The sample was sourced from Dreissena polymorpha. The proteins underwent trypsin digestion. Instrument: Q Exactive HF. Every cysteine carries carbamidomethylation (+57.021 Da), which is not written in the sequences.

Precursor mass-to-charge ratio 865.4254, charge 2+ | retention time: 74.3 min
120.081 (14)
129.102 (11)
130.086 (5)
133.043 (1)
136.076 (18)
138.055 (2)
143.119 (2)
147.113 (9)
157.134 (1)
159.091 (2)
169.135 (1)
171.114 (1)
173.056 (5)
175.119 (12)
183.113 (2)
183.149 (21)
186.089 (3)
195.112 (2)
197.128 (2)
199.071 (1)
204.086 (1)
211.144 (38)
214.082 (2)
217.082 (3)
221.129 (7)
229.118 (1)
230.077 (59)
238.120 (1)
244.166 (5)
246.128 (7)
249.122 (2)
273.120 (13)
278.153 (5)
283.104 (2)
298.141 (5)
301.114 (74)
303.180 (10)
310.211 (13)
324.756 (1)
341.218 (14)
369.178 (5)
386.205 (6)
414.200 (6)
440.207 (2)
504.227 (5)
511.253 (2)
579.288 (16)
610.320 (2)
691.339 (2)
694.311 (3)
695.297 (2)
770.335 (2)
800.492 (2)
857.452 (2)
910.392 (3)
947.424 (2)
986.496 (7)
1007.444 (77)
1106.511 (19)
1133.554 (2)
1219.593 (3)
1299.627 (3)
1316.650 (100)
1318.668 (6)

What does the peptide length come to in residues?
Length: 16 residues.

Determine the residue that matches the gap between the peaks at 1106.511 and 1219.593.
Between the peaks lies a gap of 113.082, matching leucine or isoleucine (L/I), for which the residue mass is 113.084.

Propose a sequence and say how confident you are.
1. N[Deamidated]GGAIPIVPSEDFEQR: 98%

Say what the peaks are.
175.119 is y1+, 303.180 is y2+, 579.288 is y4+, 694.311 is y5+, 910.392 is y7+, 1007.444 is y8+, 504.227 is y8++, 1106.511 is y9+, 1219.593 is y10+, 1316.650 is y11+, 173.056 is b2+, 230.077 is b3+, 301.114 is b4+, 414.200 is b5+, 511.253 is b6+, 1299.627 is y11-NH3+, 283.104 is b4-H2O+, 1133.554 is b12-H2O+, 273.120 is a4+, 386.205 is a5+, 169.135 is internal VP-CO, 183.149 is internal IP-CO, 186.089 is internal GGA, 197.128 is internal VP, 199.071 is internal SE-H2O, 211.144 is internal IP, 217.082 is internal SE, 310.211 is internal PIV, 120.081 is imm. F

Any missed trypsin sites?
None present.